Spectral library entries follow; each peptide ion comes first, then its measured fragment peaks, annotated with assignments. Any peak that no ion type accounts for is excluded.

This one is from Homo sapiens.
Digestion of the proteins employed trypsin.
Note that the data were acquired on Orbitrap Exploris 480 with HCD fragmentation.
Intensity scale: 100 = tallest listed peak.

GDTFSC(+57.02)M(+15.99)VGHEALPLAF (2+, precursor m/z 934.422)
110.071,6[Imm-H] 120.081,28[Imm-F] 166.086,30[y1] 237.123,26[y2] 256.093,7[b3-H2O]
274.103,14[b3] 282.180,75[int ALP] 350.207,5[y3] 395.169,9[int GHEA] 447.260,82[y4]
560.346,5[y5] 619.232,4[b11++] 645.748,7[b12-H2O++] 654.752,8[b12++] 711.298,7[b13++]
759.821,16[b14++] 1108.425,11[b10] 1173.463,14[b11-CH4SO] 1209.467,4[a11] 1237.455,20[b11]
1244.496,30[b12-CH4SO] 1290.483,6[b12-H2O] 1308.500,60[b12] 1357.579,49[b13-CH4SO] 1393.591,20[a13]
1403.571,9[b13-H2O] 1421.579,100[b13]
Match confidence: 0.99

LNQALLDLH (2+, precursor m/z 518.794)
110.071,26[Imm-H] 156.077,100[y1] 200.139,19[a2] 211.108,23[b2-NH3] 228.134,69[b2]
269.160,50[y2] 314.146,11[int NQA] 339.168,14[b3-NH3] 342.203,10[int LLD] 356.193,11[b3]
384.187,24[y3] 396.226,13[y7-H2O++] 413.240,10[int ALLD] 497.269,27[y4] 523.284,10[b5-NH3]
610.354,30[y5] 681.391,27[y6] 792.423,9[y7-NH3]
Match confidence: 0.99

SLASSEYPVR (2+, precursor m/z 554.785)
136.075,17[Imm-Y] 173.128,100[a2] 175.119,17[y1] 201.123,45[b2] 272.161,6[b3]
354.215,10[y3-NH3] 371.239,10[y3] 534.304,16[y4] 663.342,6[y5] 750.380,12[y6]
837.407,29[y7] 908.448,40[y8]
Match confidence: 0.99